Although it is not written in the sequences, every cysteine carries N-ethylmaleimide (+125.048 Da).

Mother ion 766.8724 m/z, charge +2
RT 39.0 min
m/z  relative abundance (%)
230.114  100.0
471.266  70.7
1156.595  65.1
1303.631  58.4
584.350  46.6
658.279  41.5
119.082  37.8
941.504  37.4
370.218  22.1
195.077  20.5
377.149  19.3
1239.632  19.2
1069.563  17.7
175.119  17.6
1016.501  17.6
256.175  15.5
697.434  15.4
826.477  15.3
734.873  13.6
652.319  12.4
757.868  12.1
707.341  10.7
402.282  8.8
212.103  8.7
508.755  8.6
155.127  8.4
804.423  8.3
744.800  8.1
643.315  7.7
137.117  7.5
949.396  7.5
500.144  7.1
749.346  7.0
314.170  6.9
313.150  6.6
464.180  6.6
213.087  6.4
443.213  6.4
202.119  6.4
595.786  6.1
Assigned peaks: 230.11 -> b2, 471.27 -> y4, 1156.60 -> y10, 1303.63 -> y11, 584.35 -> y5, 941.50 -> y8, 370.22 -> y3, 377.15 -> b3, 1239.63 -> y11-CH4SO, 1069.56 -> y9, 256.18 -> y2, 697.43 -> y6, 826.48 -> y7, 734.87 -> p-CH4SO^2+, 652.32 -> y11^2+, 757.87 -> p-H2O^2+, 707.34 -> y12-H2O^2+, 212.10 -> b2-H2O, 155.13 -> y1, 643.32 -> y11-H2O^2+, 137.12 -> y1-H2O, 949.40 -> b8, 313.15 -> b3-CH4SO, 464.18 -> b4, 213.09 -> b2-NH3, 202.12 -> a2
Assignment: TQM[+15.9949]SQDEIITNTK[+8.0142]
ID confidence: 99%
PTMs: oxidation on M3 and a heavy SILAC label on K13 | Molecular formula: C55[13C]6H105N15[15N]2O26S | Matched intensity: 75% | Organism: Drosophila melanogaster | Observed mass: 1531.730 Da | Residues the ladder does not order: T1-Q2

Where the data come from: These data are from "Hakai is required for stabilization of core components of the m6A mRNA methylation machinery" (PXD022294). Species of origin: Drosophila melanogaster. Recorded for this sample: strain: S2R+; material: cells; silac mix: Hakai knockdown (heavy) vs lacZ control knockdown (light), forward. Proteins were cut into peptides with trypsin. Note that the data were acquired on Q Exactive Plus with HCD fragmentation.